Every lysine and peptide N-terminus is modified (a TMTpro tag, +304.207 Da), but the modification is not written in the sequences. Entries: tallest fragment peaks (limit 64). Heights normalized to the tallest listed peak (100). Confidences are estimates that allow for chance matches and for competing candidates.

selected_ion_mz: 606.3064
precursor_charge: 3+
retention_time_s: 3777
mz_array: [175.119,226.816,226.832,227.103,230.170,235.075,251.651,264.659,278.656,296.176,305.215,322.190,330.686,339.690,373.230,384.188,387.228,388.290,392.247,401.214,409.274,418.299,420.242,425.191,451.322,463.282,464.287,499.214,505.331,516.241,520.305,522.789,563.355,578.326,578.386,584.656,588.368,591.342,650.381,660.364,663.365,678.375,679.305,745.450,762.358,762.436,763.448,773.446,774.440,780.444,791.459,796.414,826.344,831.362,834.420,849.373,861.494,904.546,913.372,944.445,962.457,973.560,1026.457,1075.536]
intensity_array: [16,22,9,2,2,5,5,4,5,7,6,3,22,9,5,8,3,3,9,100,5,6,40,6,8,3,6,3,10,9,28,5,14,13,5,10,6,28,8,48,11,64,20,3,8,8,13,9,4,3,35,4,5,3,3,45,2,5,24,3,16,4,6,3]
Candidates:
1. SQASLLSM[Oxidation]YDPER (confidence 99%)
Modifications: oxidation on M8
Monoisotopic mass: 1815.8998 Da
Precursor error: -1.3 ppm
Matched intensity: 63%
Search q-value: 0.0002
Organism: Bdellovibrio bacteriovorus
Fragment assignments:
  175.119 y1+
  401.214 y3+
  516.241 y4+
  679.305 y5+
  826.344 y6+
  913.372 y7+
  1026.457 y8+
  392.247 b1+
  520.305 b2+
  591.342 b3+
  678.375 b4+
  791.459 b5+
  904.546 b6+
  384.188 y3-NH3+
  499.214 y4-NH3+
  849.373 y7-CH4SO+
  962.457 y8-CH4SO+
  1075.536 y9-CH4SO+
  660.364 b4-H2O+
  773.446 b5-H2O+
  973.560 b7-H2O+
  650.381 a4+
  227.103 int(PE)
  235.075 int(SM[Oxidation])
  305.215 cleaved tag

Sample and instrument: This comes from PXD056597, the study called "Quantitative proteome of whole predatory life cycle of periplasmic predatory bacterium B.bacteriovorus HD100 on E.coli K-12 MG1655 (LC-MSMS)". The biological source of the sample is Bdellovibrio bacteriovorus HD100. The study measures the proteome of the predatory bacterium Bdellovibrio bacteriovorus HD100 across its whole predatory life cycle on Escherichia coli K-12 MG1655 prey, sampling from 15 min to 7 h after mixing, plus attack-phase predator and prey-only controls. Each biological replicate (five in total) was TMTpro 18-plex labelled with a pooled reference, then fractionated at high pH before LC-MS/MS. Conditions of this sample: strain: HD100 and K-12 MG1655; material: cell pellet; genotype: wild type; medium: Ca/HEPES buffer. Proteolysis was carried out with trypsin. Recorded on Orbitrap Fusion Lumos.